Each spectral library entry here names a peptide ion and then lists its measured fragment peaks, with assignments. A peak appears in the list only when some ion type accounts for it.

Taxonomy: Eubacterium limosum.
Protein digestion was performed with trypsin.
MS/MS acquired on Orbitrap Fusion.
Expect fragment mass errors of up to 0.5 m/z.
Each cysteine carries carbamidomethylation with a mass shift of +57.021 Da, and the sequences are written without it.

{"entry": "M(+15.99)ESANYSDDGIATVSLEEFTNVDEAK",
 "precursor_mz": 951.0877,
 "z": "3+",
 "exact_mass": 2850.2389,
 "peaks": {"462.18": [22, "y4"], "561.27": [11, "y5"], "675.37": [52, "y6"], "676.37": [9, "y6 isotope"], "712.39": [15, "b6"], "726.94": [32, "b14-H2O++"], "776.33": [20, "y7"], "826.93": [14, "y15++ or b16-H2O++"], "900.58": [12, "b17++"], "1035.43": [15, "y9-NH3"], "1038.59": [20, "b19++"], "1052.40": [19, "y9"], "1164.47": [17, "y10-NH3"], "1181.51": [22, "y10"], "1195.71": [100, "b22++"], "1199.55": [22, "b11"], "1200.54": [11, "b11 isotope"], "1244.74": [13, "y23++"], "1253.21": [14, "b23++"], "1270.45": [17, "b12"], "1317.48": [14, "b24++"], "1353.10": [24, "b25++ or y25++"], "1381.62": [8, "y12"], "1470.49": [31, "b14"], "1471.53": [27, "b14 isotope"], "1670.60": [9, "b16"]}}
Match probability: 0.99

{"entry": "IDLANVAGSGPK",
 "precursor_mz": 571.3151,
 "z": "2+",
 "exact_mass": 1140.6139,
 "peaks": {"201.08": [7, "a2"], "229.10": [17, "b2"], "301.23": [9, "y3"], "342.14": [15, "b3"], "385.27": [8, "a4"], "395.16": [10, "b4-H2O"], "413.17": [32, "b4"], "414.16": [7, "b4 isotope"], "445.21": [47, "y5"], "446.25": [10, "y5 isotope"], "457.40": [21, "y10++"], "510.16": [18, "b5-NH3"], "514.72": [6, "y11++"], "516.30": [100, "y6"], "517.28": [33, "y6 isotope"], "527.21": [13, "b5"], "562.01": [64, "p-H2O++"], "609.28": [32, "b6-NH3"], "615.26": [47, "y7"], "626.32": [35, "b6"], "627.35": [10, "b6 isotope"], "680.40": [15, "b7-NH3"], "697.37": [12, "b7"], "729.38": [94, "y8"], "730.33": [20, "y8 isotope"], "800.34": [32, "y9"], "801.40": [18, "y9 isotope"], "913.50": [46, "y10"], "914.46": [24, "y10 isotope"], "1028.66": [10, "y11"]}}
Match probability: 0.99

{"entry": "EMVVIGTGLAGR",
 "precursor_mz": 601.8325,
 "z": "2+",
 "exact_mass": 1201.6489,
 "peaks": {"441.23": [17, "b4-H2O"], "459.41": [14, "b4"], "473.32": [12, "y5"], "554.44": [27, "b5-H2O"], "572.38": [24, "b5"], "592.66": [96, "p-H2O++"], "631.53": [100, "y7"], "632.53": [17, "y7 isotope"], "744.61": [27, "y8"], "745.63": [13, "y8 isotope"], "843.62": [26, "y9"], "971.63": [15, "b10"]}}
Match probability: 0.99

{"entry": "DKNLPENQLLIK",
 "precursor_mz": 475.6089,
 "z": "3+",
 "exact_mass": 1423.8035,
 "peaks": {"147.06": [21, "y1"], "226.15": [6, "b2-H2O"], "227.15": [13, "b2-NH3 or b4-H2O++"], "244.11": [10, "b2"], "260.16": [32, "y2"], "284.72": [19, "b5++"], "341.16": [8, "b3-NH3"], "349.25": [52, "b6++"], "364.88": [25, "y6++"], "373.27": [26, "y3"], "374.25": [9, "y3 isotope"], "406.28": [12, "b7++"], "453.16": [27, "b4-H2O"], "454.22": [53, "b4-NH3"], "455.20": [17, "b4-NH3 isotope"], "461.36": [24, "b8-H2O++"], "469.61": [99, "p-H2O+++"], "471.18": [12, "b4"], "486.37": [33, "y4"], "487.33": [11, "y4 isotope"], "526.85": [29, "b9++"], "583.41": [51, "b10++"], "591.49": [15, "y10++"], "614.37": [20, "y5"], "639.99": [100, "b11++"], "697.25": [16, "b6"], "698.34": [7, "b6 isotope"], "728.44": [48, "y6"], "729.42": [27, "y6 isotope"], "857.49": [12, "y7"]}}
Match probability: 0.99